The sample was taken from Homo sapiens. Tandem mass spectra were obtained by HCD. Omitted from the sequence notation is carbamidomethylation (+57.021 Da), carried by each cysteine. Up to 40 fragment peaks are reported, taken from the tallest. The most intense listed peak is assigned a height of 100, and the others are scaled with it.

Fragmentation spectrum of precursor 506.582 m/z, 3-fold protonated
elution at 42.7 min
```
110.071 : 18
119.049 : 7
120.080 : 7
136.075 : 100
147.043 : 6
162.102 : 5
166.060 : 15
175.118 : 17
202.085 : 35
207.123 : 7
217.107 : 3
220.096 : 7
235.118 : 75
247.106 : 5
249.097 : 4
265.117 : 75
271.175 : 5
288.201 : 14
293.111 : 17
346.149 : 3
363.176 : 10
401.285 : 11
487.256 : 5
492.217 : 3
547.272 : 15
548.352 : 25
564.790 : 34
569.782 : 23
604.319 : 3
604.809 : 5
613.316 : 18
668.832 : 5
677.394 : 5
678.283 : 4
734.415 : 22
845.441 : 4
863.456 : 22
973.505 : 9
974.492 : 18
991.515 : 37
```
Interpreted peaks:
110.07	Imm-H
120.08	Imm-F
136.08	Imm-Y
175.12	y1
207.12	int. PH-CO
235.12	int. PH
265.12	a2
271.18	y2-NH3
288.20	y2
293.11	b2
363.18	int. PHQ
401.29	y3
487.26	y8-H2O(2+)
492.22	int. EPHQ
548.35	y4
564.79	y9(2+)
604.81	y10-NH3(2+)
613.32	y10(2+)
668.83	y11-H2O(2+)
677.39	y5
678.28	int. PHQEGE
734.42	y6
845.44	y7-H2O
863.46	y7
973.51	y8-H2O
974.49	y8-NH3
991.52	y8
Likeliest peptide: YEPHQEGEFILR, probability 0.99
PTMs: none | Chemical formula: C69H100N18O21 | Theoretical neutral mass: 1516.7310 Da | Intensity explained: 81% | Cleavages seen: 10 of 11 | Taxon: Homo sapiens